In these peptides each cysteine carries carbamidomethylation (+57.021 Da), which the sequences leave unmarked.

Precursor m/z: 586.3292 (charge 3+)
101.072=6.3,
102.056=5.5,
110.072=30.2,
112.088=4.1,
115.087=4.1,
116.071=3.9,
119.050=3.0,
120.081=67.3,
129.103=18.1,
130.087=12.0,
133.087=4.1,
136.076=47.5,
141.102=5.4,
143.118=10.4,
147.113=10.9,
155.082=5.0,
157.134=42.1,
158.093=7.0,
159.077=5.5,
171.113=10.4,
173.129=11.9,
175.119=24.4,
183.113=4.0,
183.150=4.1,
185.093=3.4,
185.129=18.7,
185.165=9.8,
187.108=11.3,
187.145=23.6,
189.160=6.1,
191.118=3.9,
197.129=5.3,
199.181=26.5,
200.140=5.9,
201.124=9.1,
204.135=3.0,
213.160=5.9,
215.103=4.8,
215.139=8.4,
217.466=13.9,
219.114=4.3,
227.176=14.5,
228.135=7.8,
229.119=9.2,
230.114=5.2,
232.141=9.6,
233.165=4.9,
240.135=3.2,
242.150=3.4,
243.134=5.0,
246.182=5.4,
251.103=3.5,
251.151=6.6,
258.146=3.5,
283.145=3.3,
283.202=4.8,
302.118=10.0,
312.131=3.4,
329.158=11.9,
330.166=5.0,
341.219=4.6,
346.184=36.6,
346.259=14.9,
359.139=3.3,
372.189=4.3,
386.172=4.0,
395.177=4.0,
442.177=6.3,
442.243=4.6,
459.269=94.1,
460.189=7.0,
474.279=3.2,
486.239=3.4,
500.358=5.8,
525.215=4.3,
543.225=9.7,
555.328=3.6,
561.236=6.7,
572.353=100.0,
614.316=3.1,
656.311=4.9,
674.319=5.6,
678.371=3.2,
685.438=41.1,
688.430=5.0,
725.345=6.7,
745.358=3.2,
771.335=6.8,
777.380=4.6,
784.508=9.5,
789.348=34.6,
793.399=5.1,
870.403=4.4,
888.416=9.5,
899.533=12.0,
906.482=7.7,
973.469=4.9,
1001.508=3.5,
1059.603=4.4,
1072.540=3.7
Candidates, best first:
1. ALPGM(ox)GTTIDVILINGR - very strong, 99%
Modifications: oxidation on M5 | Monoisotopic mass: 1755.9553 Da | Error: +5.9 ppm | Matched intensity: 41% | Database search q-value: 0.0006 | Observed mass: 1755.966 Da
Identified fragments:
175.119  y1
232.141  y2
346.184  y3
459.269  y4
572.353  y5
685.438  y6
784.508  y7
899.533  y8
185.129  b2
486.239  b5
745.358  b8
973.469  b10
1072.540  b11
158.093  y1-NH3
329.158  y3-NH3
442.243  y4-NH3
555.328  y5-NH3
157.134  a2
302.118  int PGM(ox)
330.166  int TID
341.219  int LIN
359.139  int PGM(ox)G
460.189  int PGM(ox)GT
561.236  int PGM(ox)GTT
112.088  immonium R-NH3

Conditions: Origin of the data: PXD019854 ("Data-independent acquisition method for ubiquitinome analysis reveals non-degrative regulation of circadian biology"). The specimen is from Homo sapiens. The peptides result from digestion with trypsin. Mass spectrometer Q Exactive, fragmentation HCD.